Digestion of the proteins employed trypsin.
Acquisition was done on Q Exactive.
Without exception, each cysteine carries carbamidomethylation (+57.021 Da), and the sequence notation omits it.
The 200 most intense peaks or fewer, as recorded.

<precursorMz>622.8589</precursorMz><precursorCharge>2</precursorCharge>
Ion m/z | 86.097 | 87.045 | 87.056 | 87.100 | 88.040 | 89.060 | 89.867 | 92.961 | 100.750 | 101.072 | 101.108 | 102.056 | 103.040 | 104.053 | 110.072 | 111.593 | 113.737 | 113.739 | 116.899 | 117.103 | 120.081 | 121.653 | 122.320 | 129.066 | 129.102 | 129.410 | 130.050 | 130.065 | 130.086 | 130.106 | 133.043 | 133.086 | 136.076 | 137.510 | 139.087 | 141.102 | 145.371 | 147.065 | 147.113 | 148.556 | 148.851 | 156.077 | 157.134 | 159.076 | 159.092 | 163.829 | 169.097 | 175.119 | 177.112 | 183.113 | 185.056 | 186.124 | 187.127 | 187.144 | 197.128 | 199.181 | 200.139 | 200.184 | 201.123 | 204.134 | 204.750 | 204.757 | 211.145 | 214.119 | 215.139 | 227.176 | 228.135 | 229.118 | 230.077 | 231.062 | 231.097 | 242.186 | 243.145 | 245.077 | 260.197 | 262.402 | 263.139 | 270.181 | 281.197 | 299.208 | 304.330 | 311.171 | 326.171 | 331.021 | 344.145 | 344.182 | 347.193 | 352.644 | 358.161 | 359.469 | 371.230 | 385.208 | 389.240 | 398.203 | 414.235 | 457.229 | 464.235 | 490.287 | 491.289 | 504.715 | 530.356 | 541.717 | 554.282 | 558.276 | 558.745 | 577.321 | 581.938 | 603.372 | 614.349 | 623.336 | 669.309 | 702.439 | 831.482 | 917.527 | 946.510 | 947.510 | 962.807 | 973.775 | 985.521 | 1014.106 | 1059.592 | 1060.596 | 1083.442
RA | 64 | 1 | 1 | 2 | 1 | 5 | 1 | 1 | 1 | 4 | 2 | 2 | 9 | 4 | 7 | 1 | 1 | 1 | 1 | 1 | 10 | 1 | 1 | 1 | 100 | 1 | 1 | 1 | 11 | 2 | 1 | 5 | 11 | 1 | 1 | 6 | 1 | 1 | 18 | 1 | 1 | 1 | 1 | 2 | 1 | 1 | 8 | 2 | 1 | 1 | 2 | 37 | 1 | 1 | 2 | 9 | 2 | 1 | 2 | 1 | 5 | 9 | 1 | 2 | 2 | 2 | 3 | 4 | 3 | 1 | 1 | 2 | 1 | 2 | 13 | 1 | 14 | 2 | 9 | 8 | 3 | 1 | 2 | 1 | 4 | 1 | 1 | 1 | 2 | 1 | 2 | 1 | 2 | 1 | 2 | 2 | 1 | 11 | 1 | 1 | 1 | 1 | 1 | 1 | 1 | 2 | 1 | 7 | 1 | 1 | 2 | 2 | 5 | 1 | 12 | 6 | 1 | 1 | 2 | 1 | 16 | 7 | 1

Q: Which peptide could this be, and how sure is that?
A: GKLDEVITELK
Assignment confidence: 0.99
Alternatives: n/a

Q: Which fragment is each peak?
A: imm(L/I) at 86.097, imm(L/I) isotope at 87.100, imm(D) at 88.040, imm(K) at 101.108, imm(E) at 102.056, y1-H2O at 129.102, y1-NH3 at 130.086, y1 at 147.113, b2-NH3 at 169.097, b2 at 186.124, b2 isotope at 187.127, int(IT-CO) at 187.144, int(IT-H2O) at 197.128, int(LD-CO) at 201.123, int(IT) at 215.139, int(LD) at 229.118, int(TE) at 231.097, y2-H2O at 242.186, int(DE) at 245.077, y2 at 260.197, b5-H2O++ at 263.139, b3-H2O at 281.197, b3 at 299.208, int(ITE-H2O) at 326.171, int(DEV) at 344.145, int(ITE) at 344.182, int(LDE) at 358.161, y3-H2O at 371.230, y3 at 389.240, b4 at 414.235, int(LDEV) at 457.229, y4 at 490.287, y4 isotope at 491.289, y5 at 603.372, parent-NH3++ at 614.349, y6 at 702.439, y7 at 831.482, y8 at 946.510, y8 isotope at 947.510, b9 at 985.521, y9 at 1059.592, y9 isotope at 1060.596

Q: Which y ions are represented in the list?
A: y1, y2, y3, y4, y5, y6, y7, y8 and y9.

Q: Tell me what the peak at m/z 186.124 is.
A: m/z 186.124 is b2: the first 2 residues (GK), charge 1+.

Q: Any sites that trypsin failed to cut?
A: 1 found, after K2.